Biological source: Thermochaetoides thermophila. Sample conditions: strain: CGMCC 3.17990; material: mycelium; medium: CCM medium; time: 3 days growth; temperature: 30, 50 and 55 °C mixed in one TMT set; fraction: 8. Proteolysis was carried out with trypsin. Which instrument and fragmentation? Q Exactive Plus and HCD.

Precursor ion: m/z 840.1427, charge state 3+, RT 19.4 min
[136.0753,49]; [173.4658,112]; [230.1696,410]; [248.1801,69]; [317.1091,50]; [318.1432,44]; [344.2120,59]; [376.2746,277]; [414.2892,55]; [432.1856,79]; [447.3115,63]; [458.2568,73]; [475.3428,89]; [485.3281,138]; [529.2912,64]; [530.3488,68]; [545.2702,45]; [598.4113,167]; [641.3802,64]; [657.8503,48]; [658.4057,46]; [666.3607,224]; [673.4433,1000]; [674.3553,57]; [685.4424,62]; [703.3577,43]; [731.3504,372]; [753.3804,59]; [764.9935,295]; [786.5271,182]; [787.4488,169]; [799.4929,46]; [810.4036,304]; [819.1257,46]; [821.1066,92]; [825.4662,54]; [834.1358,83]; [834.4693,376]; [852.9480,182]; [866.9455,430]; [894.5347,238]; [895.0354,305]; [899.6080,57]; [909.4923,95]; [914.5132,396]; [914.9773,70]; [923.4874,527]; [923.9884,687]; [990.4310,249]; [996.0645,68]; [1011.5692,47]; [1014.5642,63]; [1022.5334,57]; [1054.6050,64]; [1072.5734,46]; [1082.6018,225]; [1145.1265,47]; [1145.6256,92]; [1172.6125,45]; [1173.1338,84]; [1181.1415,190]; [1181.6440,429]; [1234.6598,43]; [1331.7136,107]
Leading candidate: [TMT6plex]-NNASDGSDK[TMT6plex]GTNLLPTVK[TMT6plex]
Posterior probability: 0.99
Alternative assignments: n/a
PTMs: a TMT 6/10/11-plex tag on the N-terminus, a TMT 6/10/11-plex tag on K9 and a TMT 6/10/11-plex tag on K18
Elemental formula: C99[13C]12H187N26[15N]3O36
Theoretical neutral mass: 2517.4007 Da
Explained intensity: 61%
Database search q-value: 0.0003
Protein: Calcium/calmodulin dependent protein kinase-like protein (CTHT_0016150, G0S266)
Position in protein: 287-304
Taxon: Chaetomium thermophilum
Neutral mass: 2517.406 Da
Order not shown by the fragments: S4-D5, G6-D8, K9-T11, P15-T16
Interpreted peaks:
[136.0753,49] = none; [173.4658,112] = none; [230.1696,410] = tag ion; [248.1801,69] = none; [317.1091,50] = none; [318.1432,44] = none; [344.2120,59] = b1; [376.2746,277] = y1; [414.2892,55] = none; [432.1856,79] = none; [447.3115,63] = none; [458.2568,73] = b2; [475.3428,89] = y2; [485.3281,138] = none; [529.2912,64] = b3; [530.3488,68] = none; [545.2702,45] = none; [598.4113,167] = none; [641.3802,64] = none; [657.8503,48] = none; [658.4057,46] = none; [666.3607,224] = none; [673.4433,1000] = y4; [674.3553,57] = none; [685.4424,62] = none; [703.3577,43] = a5; [731.3504,372] = b5; [753.3804,59] = b11 2+; [764.9935,295] = y10 2+; [786.5271,182] = y5; [787.4488,169] = none; [799.4929,46] = none; [810.4036,304] = b12 2+; [819.1257,46] = none; [821.1066,92] = none; [825.4662,54] = none; [834.1358,83] = prec-H2O 3+; [834.4693,376] = prec-NH3 3+; [852.9480,182] = none; [866.9455,430] = b13 2+; [894.5347,238] = y13 2+; [895.0354,305] = y13 2+ iso1; [899.6080,57] = y6; [909.4923,95] = none; [914.5132,396] = none; [914.9773,70] = b14-NH3 2+; [923.4874,527] = b14 2+; [923.9884,687] = b14 2+ iso1; [990.4310,249] = b8; [996.0645,68] = none; [1011.5692,47] = none; [1014.5642,63] = none; [1022.5334,57] = b16 2+; [1054.6050,64] = none; [1072.5734,46] = none; [1082.6018,225] = none; [1145.1265,47] = none; [1145.6256,92] = none; [1172.6125,45] = none; [1173.1338,84] = none; [1181.1415,190] = none; [1181.6440,429] = none; [1234.6598,43] = none; [1331.7136,107] = none